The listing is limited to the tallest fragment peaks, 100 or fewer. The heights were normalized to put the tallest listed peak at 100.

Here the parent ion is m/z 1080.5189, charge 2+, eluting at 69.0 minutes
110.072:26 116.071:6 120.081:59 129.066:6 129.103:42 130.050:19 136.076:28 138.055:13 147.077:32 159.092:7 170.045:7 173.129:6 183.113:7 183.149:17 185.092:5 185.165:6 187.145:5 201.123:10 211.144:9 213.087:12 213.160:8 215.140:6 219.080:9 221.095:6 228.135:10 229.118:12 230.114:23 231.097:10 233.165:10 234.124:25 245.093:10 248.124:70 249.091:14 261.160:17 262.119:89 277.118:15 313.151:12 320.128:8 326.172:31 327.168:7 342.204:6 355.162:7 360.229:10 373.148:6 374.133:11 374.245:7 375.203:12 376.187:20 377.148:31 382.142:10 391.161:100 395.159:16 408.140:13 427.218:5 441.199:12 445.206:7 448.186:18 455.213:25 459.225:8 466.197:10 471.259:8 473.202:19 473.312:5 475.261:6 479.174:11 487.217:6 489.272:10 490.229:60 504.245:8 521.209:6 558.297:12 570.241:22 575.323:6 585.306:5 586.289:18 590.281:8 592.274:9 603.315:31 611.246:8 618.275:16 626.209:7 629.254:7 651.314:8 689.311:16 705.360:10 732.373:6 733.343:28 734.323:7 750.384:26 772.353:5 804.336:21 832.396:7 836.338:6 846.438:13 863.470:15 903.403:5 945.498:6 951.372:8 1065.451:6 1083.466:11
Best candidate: NFEVLFLVDPIDEYAM[Oxidation]TQ (confidence 99%)
Mods: oxidation on M16
Elemental formula: C99H146N20O32S
Theoretical neutral mass: 2159.0133 Da
Precursor error: +4.6 ppm
Explained intensity: 74%
Cleavages seen: 12 of 17
Neutral mass: 2159.023 Da
Residues the ladder does not order: N1-F2, V8-D9, P10-E13
Matched peaks: immonium F = 120.081, y1-H2O = 129.066, y1-NH3 = 130.050, immonium Y = 136.076, y1 = 147.077, int. PI-CO = 183.149, int. DP-CO = 185.092, int. VL-CO = 185.165, int. EV-CO = 201.123, int. PI = 211.144, int. DP = 213.087, int. VL = 213.160, int. AM[Oxidation] = 219.080, int. M[Oxidation]T-CO = 221.095, int. EV = 229.118, y2-H2O = 230.114, y2-NH3 = 231.097, int. LF-CO = 233.165, a2 = 234.124, b2-NH3 = 245.093, y2 = 248.124, int. M[Oxidation]T = 249.091, int. LF = 261.160, b2 = 262.119, int. FE = 277.118, int. AM[Oxidation]T = 320.128, int. DPI = 326.172, int. EVL = 342.204, int. VLF = 360.229, b3-H2O = 373.148, b3-NH3 = 374.133, int. LFL = 374.245, int. FEV = 376.187, y3-H2O = 377.148, int. YAM[Oxidation] = 382.142, b3 = 391.161, y3 = 395.159, int. DEY = 408.140, int. DPID = 441.199, y4-H2O = 448.186, int. PIDE = 455.213, y4 = 466.197, b4-NH3 = 473.202, int. VLFL = 473.312, int. DEYA = 479.174, int. FEVL = 489.272, b4 = 490.229, a5 = 575.323, b5-H2O = 585.306, b5-NH3 = 586.289, b5 = 603.315, y5-H2O = 611.246, int. PIDEY = 618.275, y5 = 629.254, int. PIDEYA = 689.311, b6-H2O = 732.373, b6 = 750.384, b7-NH3 = 846.438, b7 = 863.470, y9-H2O = 1065.451, y9 = 1083.466

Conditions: The digest was prepared with trypsin. How were the spectra acquired? On Q Exactive, using HCD.